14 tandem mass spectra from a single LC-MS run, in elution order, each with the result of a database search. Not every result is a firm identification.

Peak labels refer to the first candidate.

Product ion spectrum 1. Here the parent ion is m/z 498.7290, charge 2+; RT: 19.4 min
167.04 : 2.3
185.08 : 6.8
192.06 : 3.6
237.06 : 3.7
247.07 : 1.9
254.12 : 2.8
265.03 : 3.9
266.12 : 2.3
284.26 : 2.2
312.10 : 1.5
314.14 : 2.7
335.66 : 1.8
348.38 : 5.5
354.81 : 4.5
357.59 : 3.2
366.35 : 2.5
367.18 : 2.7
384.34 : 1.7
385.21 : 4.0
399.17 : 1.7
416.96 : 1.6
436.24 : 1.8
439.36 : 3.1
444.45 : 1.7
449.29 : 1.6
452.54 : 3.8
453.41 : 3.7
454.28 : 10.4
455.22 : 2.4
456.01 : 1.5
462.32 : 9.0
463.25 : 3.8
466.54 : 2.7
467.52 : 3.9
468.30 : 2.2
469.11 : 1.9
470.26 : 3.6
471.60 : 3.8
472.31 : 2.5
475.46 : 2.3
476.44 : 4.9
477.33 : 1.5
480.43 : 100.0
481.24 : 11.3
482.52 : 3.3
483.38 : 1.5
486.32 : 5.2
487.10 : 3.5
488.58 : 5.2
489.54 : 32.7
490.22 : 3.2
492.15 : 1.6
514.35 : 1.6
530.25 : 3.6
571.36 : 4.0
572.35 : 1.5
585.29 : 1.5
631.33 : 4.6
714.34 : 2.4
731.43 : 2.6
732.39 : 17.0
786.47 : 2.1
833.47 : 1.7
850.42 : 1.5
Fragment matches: parent-H2O 2+ = 489.54, y6 = 732.39, y1 = 185.08, y5 = 631.33, b2 = 265.03, a2 = 237.06, y4 = 530.25, y2 = 314.14, b3 = 366.35, y6-H2O = 714.34, y1-H2O = 167.04
Best candidate: YTTTSEER(+10)
Est. probability: 0.99
Competing matches: n/a
Chemical formula: C34[13C]6H63N7[15N]4O18
Cleavages seen: 5 of 7
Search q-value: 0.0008
Neutral mass: 995.443 Da

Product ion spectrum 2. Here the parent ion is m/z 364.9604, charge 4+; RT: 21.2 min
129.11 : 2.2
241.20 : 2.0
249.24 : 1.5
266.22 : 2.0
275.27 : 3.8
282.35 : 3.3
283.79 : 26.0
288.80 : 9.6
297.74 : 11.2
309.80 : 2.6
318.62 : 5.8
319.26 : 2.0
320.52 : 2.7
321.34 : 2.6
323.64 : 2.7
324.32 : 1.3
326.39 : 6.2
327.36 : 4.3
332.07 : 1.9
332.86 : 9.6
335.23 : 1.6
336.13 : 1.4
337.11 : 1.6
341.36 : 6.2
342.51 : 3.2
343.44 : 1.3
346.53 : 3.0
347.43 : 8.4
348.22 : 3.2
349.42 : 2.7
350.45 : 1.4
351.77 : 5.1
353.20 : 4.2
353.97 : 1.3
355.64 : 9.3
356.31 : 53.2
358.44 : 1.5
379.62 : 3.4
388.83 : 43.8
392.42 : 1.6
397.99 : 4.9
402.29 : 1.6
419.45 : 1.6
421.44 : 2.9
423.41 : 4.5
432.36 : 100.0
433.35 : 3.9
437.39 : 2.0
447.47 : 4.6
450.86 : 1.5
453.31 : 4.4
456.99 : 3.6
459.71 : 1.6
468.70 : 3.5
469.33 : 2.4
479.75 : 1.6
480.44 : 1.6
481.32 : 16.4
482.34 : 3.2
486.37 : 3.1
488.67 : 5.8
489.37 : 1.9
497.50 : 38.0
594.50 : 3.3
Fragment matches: y8 2+ = 432.36, y7 2+ = 388.83, b4 = 481.32, b5 2+ = 297.74, y8 3+ or b5-H2O 2+ = 288.80, b5 = 594.50, b4 M+1 = 482.34, b2 = 266.22
Best candidate: VR(+10)TNLSGTAEK(+8)PR(+10)
Est. probability: 0.95
Competing matches: n/a
Chemical formula: C41[13C]18H105N11[15N]10O20
Cleavages seen: 4 of 12
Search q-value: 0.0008
Neutral mass: 1455.812 Da

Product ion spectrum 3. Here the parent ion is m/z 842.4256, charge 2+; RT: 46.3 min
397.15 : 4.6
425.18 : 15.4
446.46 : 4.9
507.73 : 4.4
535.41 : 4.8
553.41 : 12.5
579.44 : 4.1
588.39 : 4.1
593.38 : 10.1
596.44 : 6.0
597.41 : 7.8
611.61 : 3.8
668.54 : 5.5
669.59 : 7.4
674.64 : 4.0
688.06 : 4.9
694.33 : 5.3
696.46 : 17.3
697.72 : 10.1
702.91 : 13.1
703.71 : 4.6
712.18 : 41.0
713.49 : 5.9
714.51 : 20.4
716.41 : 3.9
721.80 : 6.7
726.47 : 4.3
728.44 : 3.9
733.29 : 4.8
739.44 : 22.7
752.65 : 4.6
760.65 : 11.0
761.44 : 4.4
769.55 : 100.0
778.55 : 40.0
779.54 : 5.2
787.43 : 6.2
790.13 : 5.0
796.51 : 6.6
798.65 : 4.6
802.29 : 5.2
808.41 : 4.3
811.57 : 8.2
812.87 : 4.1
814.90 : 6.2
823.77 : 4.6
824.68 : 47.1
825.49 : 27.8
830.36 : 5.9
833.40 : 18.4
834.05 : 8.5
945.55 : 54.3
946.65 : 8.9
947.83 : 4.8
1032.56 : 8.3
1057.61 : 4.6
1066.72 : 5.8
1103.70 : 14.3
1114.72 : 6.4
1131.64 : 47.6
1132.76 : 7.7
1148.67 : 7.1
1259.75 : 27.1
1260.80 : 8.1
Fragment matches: b12 2+ = 769.55, b7 = 945.55, b9 = 1131.64, b11 2+ = 712.18, b10 = 1259.75, y6 = 739.44, parent-H2O 2+ = 833.40, y3 = 425.18, y4 = 553.41, b7 M+1 = 946.65, b8 = 1032.56, b10 M+1 = 1260.80, b9 M+1 = 1132.76, b6 = 830.36, a3 = 446.46, y4-H2O = 535.41, b4 = 588.39, b5 = 716.41
Best candidate: (cam)-RLFNQNDSVKYDK
Est. probability: 0.35
Competing matches: n/a
Neutral mass: 1682.837 Da

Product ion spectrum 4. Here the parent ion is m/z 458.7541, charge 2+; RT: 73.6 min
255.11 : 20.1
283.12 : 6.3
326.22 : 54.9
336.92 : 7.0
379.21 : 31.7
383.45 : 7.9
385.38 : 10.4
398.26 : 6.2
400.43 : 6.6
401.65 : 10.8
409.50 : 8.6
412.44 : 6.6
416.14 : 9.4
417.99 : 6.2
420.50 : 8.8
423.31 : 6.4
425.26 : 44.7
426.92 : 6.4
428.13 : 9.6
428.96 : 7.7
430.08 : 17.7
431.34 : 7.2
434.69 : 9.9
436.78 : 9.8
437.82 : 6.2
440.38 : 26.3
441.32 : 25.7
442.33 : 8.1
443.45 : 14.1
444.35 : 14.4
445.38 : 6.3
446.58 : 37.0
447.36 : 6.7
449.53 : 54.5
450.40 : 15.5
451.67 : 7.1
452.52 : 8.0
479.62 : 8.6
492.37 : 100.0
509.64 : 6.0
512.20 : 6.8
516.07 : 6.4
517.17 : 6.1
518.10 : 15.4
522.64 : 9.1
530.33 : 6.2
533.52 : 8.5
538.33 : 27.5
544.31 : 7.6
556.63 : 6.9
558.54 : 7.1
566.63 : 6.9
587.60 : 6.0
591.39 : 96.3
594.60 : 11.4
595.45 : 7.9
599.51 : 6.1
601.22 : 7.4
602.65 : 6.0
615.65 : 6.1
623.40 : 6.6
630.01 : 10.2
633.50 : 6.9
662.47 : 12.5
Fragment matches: y4 = 492.37, y5 = 591.39, b4 = 326.22, parent-H2O 2+ = 449.53, b5 = 425.26, y3 = 379.21, b6 = 538.33, b3 = 255.11, y6 = 662.47
Best candidate: (+26)-NGGAVIGFR
Est. probability: 0.90
Competing matches: n/a
Cleavages seen: 4 of 8
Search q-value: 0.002
Neutral mass: 915.494 Da

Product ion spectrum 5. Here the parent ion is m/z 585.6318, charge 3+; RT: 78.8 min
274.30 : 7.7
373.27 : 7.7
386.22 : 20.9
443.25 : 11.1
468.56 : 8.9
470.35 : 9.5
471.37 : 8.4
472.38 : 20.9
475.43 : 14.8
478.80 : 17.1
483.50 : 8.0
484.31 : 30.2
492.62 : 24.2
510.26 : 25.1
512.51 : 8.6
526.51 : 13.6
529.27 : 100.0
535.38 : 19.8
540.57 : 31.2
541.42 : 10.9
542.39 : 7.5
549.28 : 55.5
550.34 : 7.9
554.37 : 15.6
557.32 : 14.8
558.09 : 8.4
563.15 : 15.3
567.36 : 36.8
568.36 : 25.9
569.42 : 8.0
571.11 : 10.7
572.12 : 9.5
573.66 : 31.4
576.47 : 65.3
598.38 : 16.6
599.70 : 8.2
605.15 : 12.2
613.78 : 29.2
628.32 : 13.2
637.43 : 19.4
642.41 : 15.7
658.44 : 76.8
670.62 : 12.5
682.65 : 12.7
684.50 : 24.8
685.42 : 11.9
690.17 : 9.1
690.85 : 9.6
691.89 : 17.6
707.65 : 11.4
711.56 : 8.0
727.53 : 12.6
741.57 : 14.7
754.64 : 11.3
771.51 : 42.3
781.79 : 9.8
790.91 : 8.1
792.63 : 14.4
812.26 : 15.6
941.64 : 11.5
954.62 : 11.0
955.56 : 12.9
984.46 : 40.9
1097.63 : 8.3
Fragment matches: y5 = 529.27, y6 = 658.44, b9 2+ = 549.28, y7 = 771.51, b8 = 984.46, b10 2+ = 613.78, b4-NH3 = 510.26, y4 = 472.38, b12 2+ = 691.89, b11 2+ = 642.41, b13 2+ = 741.57, a5 = 628.32, b7 2+ = 443.25, b9 = 1097.63, b14 2+ = 790.91, y3 = 373.27, y2 = 274.30
Best candidate: GQFH(cam)ENDVIEGVVVR
Est. probability: 0.40
Competing matches: (cam)-GQFHENDVIEGVVVR (confidence 0.15); GQFHEND(cam)VIEGVVVR (confidence 0.10); GQFHE(cam)NDVIEGVVVR (confidence 0.10)
Neutral mass: 1753.874 Da

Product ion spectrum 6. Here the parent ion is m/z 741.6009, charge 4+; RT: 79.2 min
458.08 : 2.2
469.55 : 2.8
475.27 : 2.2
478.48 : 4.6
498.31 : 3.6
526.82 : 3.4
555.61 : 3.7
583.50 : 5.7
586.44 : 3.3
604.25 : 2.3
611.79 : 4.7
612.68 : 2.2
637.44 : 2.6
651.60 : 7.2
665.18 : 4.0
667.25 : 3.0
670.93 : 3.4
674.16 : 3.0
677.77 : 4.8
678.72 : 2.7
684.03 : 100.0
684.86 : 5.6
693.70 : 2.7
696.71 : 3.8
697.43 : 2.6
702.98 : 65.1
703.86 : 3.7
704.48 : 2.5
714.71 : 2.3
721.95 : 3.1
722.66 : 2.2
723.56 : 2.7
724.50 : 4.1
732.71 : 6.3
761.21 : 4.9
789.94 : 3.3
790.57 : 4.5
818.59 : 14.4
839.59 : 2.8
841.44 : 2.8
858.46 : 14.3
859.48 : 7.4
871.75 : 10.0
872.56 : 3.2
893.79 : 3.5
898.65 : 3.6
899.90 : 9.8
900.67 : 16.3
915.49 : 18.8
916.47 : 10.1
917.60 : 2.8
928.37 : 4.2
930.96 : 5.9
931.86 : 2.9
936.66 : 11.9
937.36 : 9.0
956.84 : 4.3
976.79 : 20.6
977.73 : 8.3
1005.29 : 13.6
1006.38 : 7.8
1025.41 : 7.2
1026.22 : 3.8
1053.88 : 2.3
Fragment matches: y19 3+ = 702.98, y15 2+ = 818.59, b8 = 858.46, y18 2+ = 1005.29, y25 3+ = 936.66, y16 2+ = 899.90, b9-H2O = 937.36, b8 M+1 = 859.48, y5 = 475.27
Best candidate: GVEYHSANPPLYDSSTFH(cam)QTSLGGDVK
Est. probability: 0.50
Competing matches: GVEYHSANPPLYDSSTFHQTSLGGD(cam)VK (confidence 0.15)
Neutral mass: 2962.374 Da

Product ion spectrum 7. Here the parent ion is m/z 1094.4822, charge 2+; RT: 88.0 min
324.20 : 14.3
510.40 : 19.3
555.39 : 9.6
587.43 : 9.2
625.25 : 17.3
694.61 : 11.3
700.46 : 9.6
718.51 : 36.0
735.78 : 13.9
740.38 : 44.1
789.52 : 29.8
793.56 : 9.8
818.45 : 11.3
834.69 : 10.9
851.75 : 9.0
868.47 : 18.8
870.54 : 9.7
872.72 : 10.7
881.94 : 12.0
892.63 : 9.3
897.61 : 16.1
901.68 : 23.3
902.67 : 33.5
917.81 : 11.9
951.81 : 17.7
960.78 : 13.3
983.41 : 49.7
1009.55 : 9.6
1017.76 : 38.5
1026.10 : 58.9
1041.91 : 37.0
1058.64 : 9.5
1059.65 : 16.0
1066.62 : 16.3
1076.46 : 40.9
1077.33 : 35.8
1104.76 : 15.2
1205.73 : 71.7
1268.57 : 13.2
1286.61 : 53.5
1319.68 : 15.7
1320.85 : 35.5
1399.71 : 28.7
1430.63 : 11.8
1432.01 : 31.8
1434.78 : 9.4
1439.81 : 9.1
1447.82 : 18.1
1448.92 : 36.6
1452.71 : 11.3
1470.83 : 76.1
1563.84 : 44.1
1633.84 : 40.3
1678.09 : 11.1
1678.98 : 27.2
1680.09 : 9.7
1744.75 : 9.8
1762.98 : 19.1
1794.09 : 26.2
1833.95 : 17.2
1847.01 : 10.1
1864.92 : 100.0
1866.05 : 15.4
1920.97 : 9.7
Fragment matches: y17 = 1864.92, b13 = 1470.83, y11 = 1205.73, y18 2+ = 1026.10, b11 = 1286.61, b8 = 983.41, b6 = 740.38, y14 = 1563.84, b14 = 1633.84, y9 = 1017.76, y13 = 1448.92, y6 = 718.51, y12 = 1320.85, y8 = 902.67, y7 = 789.52, b12 = 1399.71, y15 = 1678.98, y16 = 1794.09, b4 = 510.40, b15 = 1762.98, b7 = 868.47, b16 = 1833.95, b9-H2O = 1066.62, y16 2+ = 897.61, y17 M+1 = 1866.05, y10 = 1104.76, b2 = 324.20, b11-H2O = 1268.57, b13-H2O = 1452.71, y17-H2O = 1847.01, b15-H2O = 1744.75, y15 M+1 = 1680.09, b17 = 1920.97, b12 2+ or y6-H2O = 700.46, y5 = 555.39
Best candidate: HWADDDQDTSDLAYEASLK(+8)
Est. probability: 0.99
Competing matches: n/a
Chemical formula: C87[13C]6H134N22[15N]2O37
Cleavages seen: 17 of 18
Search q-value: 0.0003
Neutral mass: 2186.950 Da

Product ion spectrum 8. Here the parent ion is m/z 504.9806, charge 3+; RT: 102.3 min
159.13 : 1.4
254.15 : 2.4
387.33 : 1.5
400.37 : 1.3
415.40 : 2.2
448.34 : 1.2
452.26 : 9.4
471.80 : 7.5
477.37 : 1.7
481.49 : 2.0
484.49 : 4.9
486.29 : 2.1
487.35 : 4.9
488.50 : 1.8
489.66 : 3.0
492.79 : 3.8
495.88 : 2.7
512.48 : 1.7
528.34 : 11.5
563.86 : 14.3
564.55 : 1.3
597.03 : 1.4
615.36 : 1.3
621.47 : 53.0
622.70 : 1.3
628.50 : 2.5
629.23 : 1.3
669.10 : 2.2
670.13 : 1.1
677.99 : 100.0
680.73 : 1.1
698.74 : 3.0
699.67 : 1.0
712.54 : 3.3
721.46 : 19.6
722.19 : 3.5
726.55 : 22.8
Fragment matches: y12 2+ = 677.99, y11 2+ = 621.47, y13 2+ = 721.46, y10 2+ = 563.86, y9 2+ = 528.34, y12 3+ = 452.26, y8 2+ = 471.80, y13-H2O 2+ = 712.54, b3-H2O = 254.15, y12-H2O 2+ = 669.10, y7 2+ = 415.40
Best candidate: ASLDAILLNAR(+10)PIK(+8)
Est. probability: 0.99
Competing matches: n/a
Chemical formula: C55[13C]12H119N13[15N]6O19
Cleavages seen: 7 of 13
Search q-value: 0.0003
Neutral mass: 1511.920 Da

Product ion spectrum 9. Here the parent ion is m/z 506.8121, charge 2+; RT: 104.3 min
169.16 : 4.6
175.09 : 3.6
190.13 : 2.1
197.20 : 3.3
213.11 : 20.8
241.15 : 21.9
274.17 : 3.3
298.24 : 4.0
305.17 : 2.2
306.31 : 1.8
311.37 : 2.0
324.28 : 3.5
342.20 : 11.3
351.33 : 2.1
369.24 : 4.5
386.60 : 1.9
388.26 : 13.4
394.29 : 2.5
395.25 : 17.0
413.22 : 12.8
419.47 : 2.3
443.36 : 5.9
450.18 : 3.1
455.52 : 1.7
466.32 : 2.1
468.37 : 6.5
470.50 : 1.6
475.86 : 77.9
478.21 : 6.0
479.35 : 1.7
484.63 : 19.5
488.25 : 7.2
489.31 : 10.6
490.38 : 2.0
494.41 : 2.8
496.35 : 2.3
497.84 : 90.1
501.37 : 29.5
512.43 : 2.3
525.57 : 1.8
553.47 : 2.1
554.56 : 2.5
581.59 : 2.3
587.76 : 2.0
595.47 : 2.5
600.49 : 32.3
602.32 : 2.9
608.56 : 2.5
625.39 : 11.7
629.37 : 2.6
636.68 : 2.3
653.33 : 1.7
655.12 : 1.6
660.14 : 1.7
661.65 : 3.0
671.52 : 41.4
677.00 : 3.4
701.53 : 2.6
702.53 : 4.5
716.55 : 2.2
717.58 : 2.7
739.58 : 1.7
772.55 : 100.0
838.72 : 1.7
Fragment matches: y7 = 772.55, parent-H2O 2+ = 497.84, y6 = 671.52, y5 = 600.49, y4 = 501.37, b2 = 241.15, a2 = 213.11, b4-H2O = 395.25, y3 = 388.26, b4 = 413.22, b6 = 625.39, b3 = 342.20, y8 2+ = 443.36, y1 = 175.09, b3-H2O = 324.28, y2 = 274.17, b5 = 512.43
Best candidate: (+26)-TLTAVLNVR
Est. probability: 0.85
Competing matches: n/a
Cleavages seen: 8 of 8
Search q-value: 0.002
Neutral mass: 1011.610 Da

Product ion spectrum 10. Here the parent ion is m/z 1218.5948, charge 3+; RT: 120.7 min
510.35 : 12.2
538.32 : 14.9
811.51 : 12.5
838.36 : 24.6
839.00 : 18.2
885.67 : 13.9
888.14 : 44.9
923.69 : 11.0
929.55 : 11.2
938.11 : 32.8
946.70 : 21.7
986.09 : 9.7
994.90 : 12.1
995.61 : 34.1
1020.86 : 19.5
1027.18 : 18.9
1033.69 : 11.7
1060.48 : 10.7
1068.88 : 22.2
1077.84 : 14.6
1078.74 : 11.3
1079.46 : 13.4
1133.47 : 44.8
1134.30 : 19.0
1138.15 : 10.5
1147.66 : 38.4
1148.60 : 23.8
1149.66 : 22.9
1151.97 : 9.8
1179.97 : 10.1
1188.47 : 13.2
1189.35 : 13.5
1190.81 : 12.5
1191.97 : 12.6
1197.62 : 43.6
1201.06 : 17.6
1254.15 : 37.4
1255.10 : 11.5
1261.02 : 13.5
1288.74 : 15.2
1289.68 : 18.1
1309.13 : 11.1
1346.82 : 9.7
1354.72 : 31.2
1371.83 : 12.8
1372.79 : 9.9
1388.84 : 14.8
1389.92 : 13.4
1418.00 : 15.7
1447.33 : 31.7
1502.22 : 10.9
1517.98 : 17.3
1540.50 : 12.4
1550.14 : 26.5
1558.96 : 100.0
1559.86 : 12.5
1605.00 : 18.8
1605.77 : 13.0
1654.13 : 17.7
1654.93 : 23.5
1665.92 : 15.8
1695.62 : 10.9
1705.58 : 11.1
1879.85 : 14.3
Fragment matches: y27 2+ = 1558.96, b16 2+ = 888.14, b20 2+ = 1133.47, b21 2+ = 1197.62, y10 = 1147.66, b18 2+ = 995.61, b17 2+ = 938.11, b26 2+ = 1447.33, b24 2+ = 1354.72, y8 = 946.70, b28 2+ = 1605.00, b15 2+ = 839.00, y13 = 1517.98, y24 2+ = 1418.00, b23-H2O 2+ = 1288.74, b5 = 538.32, y12 = 1388.84, y11 = 1261.02, y12 M+1 = 1389.92, y12-NH3 = 1371.83, b27 2+ = 1540.50, y9 or b19-H2O 2+ = 1060.48, y12-NH3 M+1 = 1372.79
Best candidate: SIEAHPNATVQFN(deam)HEVVDFEQLSNGQWEVTVK
Est. probability: 0.55
Competing matches: SIEAHPNATVQFNHEVVDFEQ(deam)LSNGQWEVTVK (confidence 0.10); SIEAHPNATVQ(deam)FNHEVVDFEQLSNGQWEVTVK (confidence 0.05)
Neutral mass: 3652.763 Da

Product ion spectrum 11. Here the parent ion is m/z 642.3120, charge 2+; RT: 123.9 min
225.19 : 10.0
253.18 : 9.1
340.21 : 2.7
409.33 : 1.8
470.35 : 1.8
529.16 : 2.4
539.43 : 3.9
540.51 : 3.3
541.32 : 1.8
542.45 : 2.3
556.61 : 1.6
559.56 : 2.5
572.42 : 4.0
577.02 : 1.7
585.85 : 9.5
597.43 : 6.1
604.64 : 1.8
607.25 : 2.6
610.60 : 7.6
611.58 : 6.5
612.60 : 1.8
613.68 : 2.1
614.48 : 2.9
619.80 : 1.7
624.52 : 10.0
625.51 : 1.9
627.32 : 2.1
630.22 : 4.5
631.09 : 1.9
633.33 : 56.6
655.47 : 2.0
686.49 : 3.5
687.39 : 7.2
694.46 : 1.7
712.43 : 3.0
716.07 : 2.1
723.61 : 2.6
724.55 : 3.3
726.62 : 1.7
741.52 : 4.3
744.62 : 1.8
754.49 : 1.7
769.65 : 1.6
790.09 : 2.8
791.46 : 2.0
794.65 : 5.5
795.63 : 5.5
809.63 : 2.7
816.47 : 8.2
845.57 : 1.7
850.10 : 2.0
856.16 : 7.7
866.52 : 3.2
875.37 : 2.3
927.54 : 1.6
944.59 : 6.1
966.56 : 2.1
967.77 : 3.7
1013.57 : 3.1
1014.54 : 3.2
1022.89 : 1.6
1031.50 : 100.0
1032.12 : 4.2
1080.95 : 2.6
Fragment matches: y8 = 1031.50, parent-H2O 2+ = 633.33, a2 = 225.19, b2 = 253.18, y6 = 816.47, y5 = 687.39, b5 = 597.43, y7 = 944.59, y4 = 572.42, y8-NH3 = 1014.54, y8-H2O = 1013.57, b6 = 712.43, b3 = 340.21, b7 = 875.37, y3 = 409.33, b6-H2O = 694.46
Best candidate: (+26)-ILSQEDYFDK
Est. probability: 0.60
Competing matches: n/a
Neutral mass: 1282.609 Da

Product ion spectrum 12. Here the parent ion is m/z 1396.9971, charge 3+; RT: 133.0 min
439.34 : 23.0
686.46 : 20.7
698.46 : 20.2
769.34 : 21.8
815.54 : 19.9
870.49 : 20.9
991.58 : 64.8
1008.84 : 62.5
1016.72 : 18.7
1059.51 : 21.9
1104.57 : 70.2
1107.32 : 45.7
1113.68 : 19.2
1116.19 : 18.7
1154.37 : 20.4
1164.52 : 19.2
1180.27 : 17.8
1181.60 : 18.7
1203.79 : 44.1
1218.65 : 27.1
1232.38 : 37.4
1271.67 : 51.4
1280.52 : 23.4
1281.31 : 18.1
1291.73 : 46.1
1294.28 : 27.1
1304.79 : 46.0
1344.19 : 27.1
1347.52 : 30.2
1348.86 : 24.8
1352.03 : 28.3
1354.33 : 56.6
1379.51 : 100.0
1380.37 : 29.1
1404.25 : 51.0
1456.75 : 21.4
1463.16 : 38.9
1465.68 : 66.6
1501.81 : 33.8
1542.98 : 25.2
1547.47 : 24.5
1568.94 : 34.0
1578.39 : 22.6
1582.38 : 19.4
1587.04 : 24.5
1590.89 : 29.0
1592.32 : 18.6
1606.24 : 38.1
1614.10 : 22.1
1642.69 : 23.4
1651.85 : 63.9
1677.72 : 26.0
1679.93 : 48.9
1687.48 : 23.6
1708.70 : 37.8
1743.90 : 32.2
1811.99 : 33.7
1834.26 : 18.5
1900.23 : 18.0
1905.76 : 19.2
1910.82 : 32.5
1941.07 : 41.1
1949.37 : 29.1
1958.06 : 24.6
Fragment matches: y10 = 1104.57, y26 2+ = 1465.68, y9 = 991.58, y29 2+ = 1651.85, y36 3+ = 1354.33, b13 = 1501.81, y31 2+ = 1743.90, y12 = 1347.52, y14 = 1590.89, y11 = 1218.65, b35 2+ = 1958.06, y30 2+ = 1687.48, y23 2+ = 1280.52, y28-H2O 2+ = 1578.39, b8-NH3 = 870.49, b6-NH3 = 686.46, b14 2+ or y7-H2O = 815.54, y20 2+ = 1116.19, y18 2+ = 1016.72
Best candidate: QMQGEEIAEEDLQKAQ(deam)EQAQAIEKDENISALMNAEQK
Est. probability: 0.30
Competing matches: QMQGEEIAEEDLQ(deam)KAQEQAQAIEKDENISALMNAEQK (confidence 0.25); QMQGEEIAEEDLQKAQEQAQAIEKDENISALMNAEQK isolated at M+1 (confidence 0.20)
Neutral mass: 4187.969 Da

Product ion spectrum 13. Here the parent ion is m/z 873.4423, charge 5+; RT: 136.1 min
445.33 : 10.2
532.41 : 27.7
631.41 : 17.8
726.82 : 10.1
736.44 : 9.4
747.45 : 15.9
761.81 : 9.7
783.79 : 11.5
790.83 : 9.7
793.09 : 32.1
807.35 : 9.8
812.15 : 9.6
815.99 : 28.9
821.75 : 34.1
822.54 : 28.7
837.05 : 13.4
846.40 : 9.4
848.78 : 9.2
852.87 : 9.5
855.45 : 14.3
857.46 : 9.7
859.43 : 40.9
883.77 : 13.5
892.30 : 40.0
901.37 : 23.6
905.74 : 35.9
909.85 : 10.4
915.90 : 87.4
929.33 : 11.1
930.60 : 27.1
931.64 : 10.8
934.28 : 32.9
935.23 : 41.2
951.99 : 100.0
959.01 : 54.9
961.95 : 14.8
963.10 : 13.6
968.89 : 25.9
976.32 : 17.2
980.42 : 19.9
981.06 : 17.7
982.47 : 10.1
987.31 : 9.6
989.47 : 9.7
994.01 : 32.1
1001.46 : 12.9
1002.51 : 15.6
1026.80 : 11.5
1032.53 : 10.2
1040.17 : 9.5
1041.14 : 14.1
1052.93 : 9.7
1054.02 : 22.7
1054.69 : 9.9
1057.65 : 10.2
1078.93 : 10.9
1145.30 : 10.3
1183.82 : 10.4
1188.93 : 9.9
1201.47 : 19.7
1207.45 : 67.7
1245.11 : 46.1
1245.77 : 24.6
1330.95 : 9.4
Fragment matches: b24 3+ = 915.90, b20 3+ = 793.09, y20 2+ = 994.01, y5 = 532.41, y9 = 930.60, y6 = 631.41, y9 M+1 = 931.64, y4 = 445.33, b20 2+ = 1188.93
Best candidate: RPSEEELQDLKDRYEFIGGLSPLAGTTDDQADALVSALNK isolated at M+1
Est. probability: 0.90
Competing matches: n/a
Chemical formula: C188H301N51O68
Cleavages seen: 6 of 39
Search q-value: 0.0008
Neutral mass: 4362.175 Da (M+1 peak)

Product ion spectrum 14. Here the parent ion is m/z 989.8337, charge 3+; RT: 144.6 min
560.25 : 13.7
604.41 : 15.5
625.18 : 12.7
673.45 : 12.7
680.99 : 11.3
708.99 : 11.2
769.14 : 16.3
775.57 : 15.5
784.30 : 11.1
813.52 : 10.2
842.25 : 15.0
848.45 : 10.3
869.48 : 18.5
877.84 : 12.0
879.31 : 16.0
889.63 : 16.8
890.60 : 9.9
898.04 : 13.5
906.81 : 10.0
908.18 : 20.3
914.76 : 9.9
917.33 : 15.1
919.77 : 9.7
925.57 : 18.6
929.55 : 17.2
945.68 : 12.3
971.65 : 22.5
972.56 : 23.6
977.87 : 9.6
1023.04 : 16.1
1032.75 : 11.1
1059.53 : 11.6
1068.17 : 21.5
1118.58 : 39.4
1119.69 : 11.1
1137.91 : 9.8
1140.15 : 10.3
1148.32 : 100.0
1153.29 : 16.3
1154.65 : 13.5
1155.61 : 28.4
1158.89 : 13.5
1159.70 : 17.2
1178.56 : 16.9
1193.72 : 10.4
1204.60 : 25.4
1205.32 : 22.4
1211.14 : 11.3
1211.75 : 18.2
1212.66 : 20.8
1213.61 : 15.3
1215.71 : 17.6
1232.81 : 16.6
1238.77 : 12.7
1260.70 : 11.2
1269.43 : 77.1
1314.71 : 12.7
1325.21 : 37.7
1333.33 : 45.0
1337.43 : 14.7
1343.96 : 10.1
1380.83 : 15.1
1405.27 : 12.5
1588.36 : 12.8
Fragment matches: y20 2+ = 1148.32, y22 2+ = 1269.43, y23 2+ = 1333.33, y10 or b9 = 1118.58, y21 2+ = 1204.60, y19 2+ = 1068.17, y16 2+ or b15 2+ = 925.57, y11-NH3 = 1215.71, y11 = 1232.81, b4 = 560.25, b5 = 673.45, y12 2+ = 680.99, y18 2+ = 1032.75
Best candidate: (+26)-YLQEIC(cam)AVDQDFVKNPDVTVEAFLK
Est. probability: 0.35
Competing matches: n/a
Neutral mass: 2966.479 Da

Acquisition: Sample origin: Staphylococcus aureus subsp. aureus str. Newman. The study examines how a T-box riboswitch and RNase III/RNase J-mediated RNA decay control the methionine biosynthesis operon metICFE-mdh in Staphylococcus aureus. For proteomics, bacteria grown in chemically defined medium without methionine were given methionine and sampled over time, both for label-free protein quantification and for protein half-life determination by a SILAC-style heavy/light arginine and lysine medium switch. The peptides come from proteins digested with trypsin. Fragmentation mode: CID. Fragment masses are of low resolution, good to about 0.5 m/z.